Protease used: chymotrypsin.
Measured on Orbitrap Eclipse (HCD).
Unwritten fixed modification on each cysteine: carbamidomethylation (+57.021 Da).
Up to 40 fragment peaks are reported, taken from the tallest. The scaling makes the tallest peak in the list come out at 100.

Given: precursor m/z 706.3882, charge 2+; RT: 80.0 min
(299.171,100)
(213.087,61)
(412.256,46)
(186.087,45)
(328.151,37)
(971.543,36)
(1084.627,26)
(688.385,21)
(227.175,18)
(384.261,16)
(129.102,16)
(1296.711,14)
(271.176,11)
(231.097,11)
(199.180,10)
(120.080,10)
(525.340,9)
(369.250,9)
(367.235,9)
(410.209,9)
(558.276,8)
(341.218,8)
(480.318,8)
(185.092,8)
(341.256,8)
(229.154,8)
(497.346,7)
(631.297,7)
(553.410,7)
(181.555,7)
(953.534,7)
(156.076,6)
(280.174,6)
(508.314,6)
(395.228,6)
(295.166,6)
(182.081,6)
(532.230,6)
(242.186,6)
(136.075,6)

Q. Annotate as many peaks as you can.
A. y2-H2O = 213.087, y3 = 328.151, b9 = 971.543, b10 = 1084.627, b12 = 1296.711, y2 = 231.097, b3 = 341.256, b5 = 553.410, b9-H2O = 953.534, b2 = 242.186

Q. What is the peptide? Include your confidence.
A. IKVIVDTSDLPDP
Confidence in the match: 99%

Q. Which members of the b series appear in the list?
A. b2, b3, b5, b9, b10 and b12.

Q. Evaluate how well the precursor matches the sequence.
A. The theoretical value, m/z 706.3876, yields a relative error of +0.9 ppm.

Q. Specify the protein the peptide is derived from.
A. TNF receptor-associated factor 3 (TRAF3, Q13114), residues 556 to 568.